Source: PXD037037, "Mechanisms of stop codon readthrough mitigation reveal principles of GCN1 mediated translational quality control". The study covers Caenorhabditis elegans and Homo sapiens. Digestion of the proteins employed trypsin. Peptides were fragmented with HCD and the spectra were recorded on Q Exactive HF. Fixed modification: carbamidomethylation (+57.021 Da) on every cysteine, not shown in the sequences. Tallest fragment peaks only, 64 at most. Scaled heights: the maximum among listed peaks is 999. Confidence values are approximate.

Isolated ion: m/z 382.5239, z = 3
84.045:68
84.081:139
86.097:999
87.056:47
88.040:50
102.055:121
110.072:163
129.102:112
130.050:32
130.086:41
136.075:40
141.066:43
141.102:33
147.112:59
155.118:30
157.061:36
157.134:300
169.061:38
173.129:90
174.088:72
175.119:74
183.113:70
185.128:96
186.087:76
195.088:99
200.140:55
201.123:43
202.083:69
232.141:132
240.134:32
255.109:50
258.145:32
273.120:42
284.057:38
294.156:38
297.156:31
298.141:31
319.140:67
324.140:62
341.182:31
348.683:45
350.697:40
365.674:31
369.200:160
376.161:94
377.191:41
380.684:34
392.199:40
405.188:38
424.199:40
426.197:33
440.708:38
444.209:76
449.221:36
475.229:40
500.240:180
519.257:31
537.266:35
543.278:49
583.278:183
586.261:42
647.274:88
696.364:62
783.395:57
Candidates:
1) LANSLM[Oxidation]MHGR	0.98
Mods: oxidation on M6; Chemical formula: C46H80N16O14S2; Monoisotopic mass: 1144.5481 Da; Error: +1.5 ppm; Explained intensity: 65%; Source protein: Small ribosomal subunit protein uS7 (rps-5, P49041); Residues: 78-87
Matched peaks: y1 (175.119); y2 (232.141); y3 (369.200); y4 (500.240); y5 (647.274); y5++ (324.140); y6++ (380.684); y7++ (424.199); b2 (185.128); y5-CH4SO (583.278); y6-CH4SO (696.364); y6-CH4SO++ (348.683); y7-CH4SO (783.395); y7-CH4SO++ (392.199); a2 (157.134); SL-CO internal (173.129); NS-CO internal (174.088); SL-H2O internal (183.113); AN internal (186.087); HG internal (195.088); SL internal (201.123); NS internal (202.083); ANS-H2O internal (255.109); ANS internal (273.120); immonium L/I (86.097); immonium N (87.056); immonium H (110.072)